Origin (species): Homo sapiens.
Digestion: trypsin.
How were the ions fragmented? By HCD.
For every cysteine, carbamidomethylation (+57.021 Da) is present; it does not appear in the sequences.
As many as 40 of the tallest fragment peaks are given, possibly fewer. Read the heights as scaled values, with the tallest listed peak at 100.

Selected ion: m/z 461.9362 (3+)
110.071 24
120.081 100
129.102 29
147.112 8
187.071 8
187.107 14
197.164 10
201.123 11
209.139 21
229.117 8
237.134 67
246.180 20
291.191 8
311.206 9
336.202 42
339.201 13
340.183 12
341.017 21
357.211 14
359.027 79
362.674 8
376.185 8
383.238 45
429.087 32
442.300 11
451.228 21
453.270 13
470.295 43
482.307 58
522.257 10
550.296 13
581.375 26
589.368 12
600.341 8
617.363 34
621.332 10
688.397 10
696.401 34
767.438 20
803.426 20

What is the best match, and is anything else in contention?
KLDLFAN(+0.98)VVHVK (almost certain, 99%)

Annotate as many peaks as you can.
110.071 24 imm H
120.081 100 imm F
129.102 29 y1-H2O
147.112 8 y1
187.071 8 internal-AN(+0.98)
187.107 14 unassigned
197.164 10 unassigned
201.123 11 internal-LD-CO
209.139 21 internal-VH-CO
229.117 8 internal-LD
237.134 67 internal-VH
246.180 20 y2
291.191 8 y5(2+)
311.206 9 unassigned
336.202 42 internal-VVH
339.201 13 b3-H2O
340.183 12 b3-NH3
341.017 21 unassigned
357.211 14 b3
359.027 79 unassigned
362.674 8 unassigned
376.185 8 internal-DLF
383.238 45 y3
429.087 32 unassigned
442.300 11 a4
451.228 21 internal-N(+0.98)VVH
453.270 13 b4-NH3
470.295 43 b4
482.307 58 y4
522.257 10 unassigned
550.296 13 unassigned
581.375 26 y5
589.368 12 a5
600.341 8 b5-NH3
617.363 34 b5
621.332 10 unassigned
688.397 10 b6
696.401 34 y6
767.438 20 y7
803.426 20 b7

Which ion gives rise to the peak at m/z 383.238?
The ion y3 accounts for m/z 383.238: the last 3 residues (HVK), charge 1+.

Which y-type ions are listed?
y1, y2, y3, y4, y5, y6 and y7.

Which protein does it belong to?
Isocitrate dehydrogenase [NAD] subunit beta, mitochondrial (IDH3B, O43837), residues 135 to 146.